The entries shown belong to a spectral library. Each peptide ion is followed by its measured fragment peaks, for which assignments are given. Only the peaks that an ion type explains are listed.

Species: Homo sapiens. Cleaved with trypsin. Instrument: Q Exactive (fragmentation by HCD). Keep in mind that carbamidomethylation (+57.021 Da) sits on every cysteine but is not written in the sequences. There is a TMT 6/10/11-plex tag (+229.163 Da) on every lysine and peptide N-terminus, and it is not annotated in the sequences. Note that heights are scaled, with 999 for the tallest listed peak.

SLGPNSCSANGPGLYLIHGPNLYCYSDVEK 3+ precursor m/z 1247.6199
-----
1. [110.072,768] = immonium H
2. [136.076,163] = immonium Y
3. [155.082,123] = internal GP
4. [195.088,117] = internal HG
5. [212.103,192] = internal PN
6. [230.170,999] = cleaved tag
7. [317.203,395] = b1
8. [376.276,670] = y1
9. [402.292,158] = a2
10. [430.287,395] = b2
11. [487.308,377] = b3
12. [505.319,294] = y2
13. [604.388,697] = y3
14. [637.805,289] = y8-H2O(2+)
15. [698.408,277] = b5
16. [719.423,228] = y4
17. [785.438,192] = b6
18. [806.445,343] = y5
19. [905.935,491] = y13(2+)
20. [945.464,265] = b7
21. [969.510,281] = y6
22. [1032.506,219] = b8
23. [1034.516,135] = b18(2+)
24. [1103.531,349] = b9
25. [1129.538,439] = y7
26. [1217.577,512] = b10
27. [1274.606,480] = b11
28. [1275.587,196] = y8-NH3
29. [1292.619,444] = y8
30. [1405.684,132] = y9
31. [1541.749,144] = b14
32. [1616.787,331] = y11
33. [1673.810,536] = y12
34. [1704.832,164] = b15
35. [1810.858,241] = y13
36. [1817.885,198] = b16
37. [1930.987,194] = b17
-----
Confidence in the match: high

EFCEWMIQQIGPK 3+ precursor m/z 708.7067
-----
1. [101.071,158] = immonium Q
2. [102.055,68] = immonium E
3. [104.053,172] = immonium M
4. [120.081,236] = immonium F
5. [159.092,448] = immonium W
6. [214.155,45] = internal IQ-CO
7. [230.170,583] = cleaved tag
8. [237.168,59] = y2(2+)
9. [242.150,127] = internal IQ
10. [257.123,89] = internal QQ
11. [331.218,44] = a1
12. [359.212,101] = b1
13. [370.209,46] = internal IQQ
14. [376.276,735] = y1
15. [473.329,526] = y2
16. [506.282,86] = b2
17. [530.350,999] = y3
18. [643.435,287] = y4
19. [666.311,135] = b3
20. [754.473,93] = y5-NH3
21. [767.360,140] = a4
22. [771.495,79] = y5
23. [795.354,754] = b4
24. [882.526,65] = y6-NH3
25. [953.437,187] = a5
26. [981.434,610] = b5
27. [1084.474,65] = a6
28. [1112.475,436] = b6
29. [1225.556,95] = b7
-----
Confidence in the match: high

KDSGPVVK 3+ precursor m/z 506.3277
-----
1. [230.170,999] = cleaved tag
2. [351.731,431] = b2(2+)
3. [376.276,442] = y1
4. [395.249,120] = b3(2+)
5. [423.759,239] = b4(2+)
6. [472.284,181] = b5(2+)
7. [475.347,256] = y2
8. [500.324,95] = parent-H2O(3+)
9. [521.819,230] = b6(2+)
10. [571.355,95] = b7(2+)
11. [574.414,98] = y3
12. [671.455,122] = y4
13. [702.456,100] = b2
14. [728.482,42] = y5
15. [815.524,195] = y6
16. [846.502,72] = b4
17. [930.540,35] = y7
18. [1042.624,43] = b6
-----
Confidence in the match: high

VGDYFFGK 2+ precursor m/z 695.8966
-----
1. [120.081,151] = immonium F
2. [136.076,110] = immonium Y
3. [230.171,999] = cleaved tag
4. [301.245,99] = a1
5. [329.240,123] = b1
6. [376.277,290] = y1
7. [433.299,106] = y2
8. [501.288,239] = b3
9. [580.367,87] = y3
10. [664.350,44] = b4
11. [727.437,55] = y4
12. [811.422,76] = b5
13. [890.496,91] = y5
14. [1062.541,66] = y7
-----
Confidence in the match: high